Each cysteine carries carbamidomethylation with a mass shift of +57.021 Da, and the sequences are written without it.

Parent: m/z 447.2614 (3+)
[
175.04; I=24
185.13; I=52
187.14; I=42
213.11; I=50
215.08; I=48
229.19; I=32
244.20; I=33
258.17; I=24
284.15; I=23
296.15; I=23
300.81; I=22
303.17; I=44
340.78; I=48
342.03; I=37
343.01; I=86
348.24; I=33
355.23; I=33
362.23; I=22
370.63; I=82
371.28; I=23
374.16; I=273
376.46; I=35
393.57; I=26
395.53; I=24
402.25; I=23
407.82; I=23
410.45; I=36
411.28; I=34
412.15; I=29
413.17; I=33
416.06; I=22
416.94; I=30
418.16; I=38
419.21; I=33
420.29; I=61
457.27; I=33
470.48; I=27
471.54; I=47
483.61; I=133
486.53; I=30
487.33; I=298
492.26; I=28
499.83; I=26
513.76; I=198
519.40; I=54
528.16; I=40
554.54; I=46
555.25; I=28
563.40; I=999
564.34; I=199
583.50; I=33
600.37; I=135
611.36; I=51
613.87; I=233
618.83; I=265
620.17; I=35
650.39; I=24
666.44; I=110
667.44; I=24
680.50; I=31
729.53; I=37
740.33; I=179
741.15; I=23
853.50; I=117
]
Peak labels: 175.04 = y1 +R, 303.17 = y2 +Q, 374.16 = y3 +A, 487.33 = y4 +L, 600.37 = y5 +L, 613.87 = y11^2, 213.11 = b2 +IV, 284.15 = b3 +A, 355.23 = b4 +A, 611.36 = b6 +QQ, 740.33 = b7 +E, 370.63 = b7^2, 853.50 = b8 +L, 483.61 = b9^2 +L, 185.13 = a2, 741.15 = b7 M+1
Best hit: IVAAQQELLAQR, probability 0.99
Mass error: +0.3 ppm | Share of listed intensity explained: 35% | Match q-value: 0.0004 | Order not fixed by the main ion series: none

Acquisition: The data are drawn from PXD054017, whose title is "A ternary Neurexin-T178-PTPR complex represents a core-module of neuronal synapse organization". Species listed for the study: Mus musculus and Rattus norvegicus. The sample: material: brain membrane fraction; treatment: affinity purification with anti-TAFA1; method: Orbitrap Elite, CID top10. Proteins were proteolysed with trypsin. Ions fragmented via CID. The fragment scans are low resolution (about ±0.5 m/z).